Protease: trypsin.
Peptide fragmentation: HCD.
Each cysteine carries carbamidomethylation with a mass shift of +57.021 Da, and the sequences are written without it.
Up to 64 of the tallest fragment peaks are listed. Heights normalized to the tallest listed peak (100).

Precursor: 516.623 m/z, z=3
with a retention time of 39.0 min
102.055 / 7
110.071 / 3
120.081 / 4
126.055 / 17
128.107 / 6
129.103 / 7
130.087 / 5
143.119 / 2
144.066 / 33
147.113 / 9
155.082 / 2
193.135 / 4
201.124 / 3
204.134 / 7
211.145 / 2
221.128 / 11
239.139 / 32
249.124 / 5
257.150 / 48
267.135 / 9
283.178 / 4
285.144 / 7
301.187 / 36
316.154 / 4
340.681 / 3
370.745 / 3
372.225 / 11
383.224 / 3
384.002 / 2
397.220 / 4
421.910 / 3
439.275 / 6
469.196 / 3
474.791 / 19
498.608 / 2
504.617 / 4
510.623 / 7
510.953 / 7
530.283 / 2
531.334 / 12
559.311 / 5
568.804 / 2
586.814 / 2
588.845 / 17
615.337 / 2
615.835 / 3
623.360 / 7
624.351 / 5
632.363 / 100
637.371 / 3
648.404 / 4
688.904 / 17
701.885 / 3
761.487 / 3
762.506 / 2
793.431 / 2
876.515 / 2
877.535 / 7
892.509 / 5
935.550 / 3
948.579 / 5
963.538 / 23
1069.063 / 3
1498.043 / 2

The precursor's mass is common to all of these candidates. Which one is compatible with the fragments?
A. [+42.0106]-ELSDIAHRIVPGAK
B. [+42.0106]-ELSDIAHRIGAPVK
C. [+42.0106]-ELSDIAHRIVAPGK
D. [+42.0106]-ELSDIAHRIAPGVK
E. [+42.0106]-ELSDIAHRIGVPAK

C = [+42.0106]-ELSDIAHRIVAPGK. Matched ions (b and y): 12 for A, 11 for B, 15 for C, 11 for D and 11 for E.

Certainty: confident, 99%
Interpreted peaks:
102.055  imm. E
110.071  imm. H
129.103  y1-H2O+
130.087  y1-NH3+
144.066  a1+
147.113  y1+
155.082  int. PG
201.124  int. LS
204.134  y2+
257.150  a2+
267.135  b2-H2O+
283.178  y3-H2O+
285.144  b2+
301.187  y3+
370.745  y7++
372.225  y4+
421.910  y12+++
439.275  y8++
469.196  b4-H2O+
474.791  y9++
510.623  prec-H2O+++
510.953  prec-NH3+++
530.283  b9-H2O++
531.334  y10++
588.845  y11++
615.337  b11-H2O++
615.835  b11-NH3++
623.360  y12-H2O++
624.351  b11++
632.363  y12++
688.904  y13++
877.535  y8+
948.579  y9+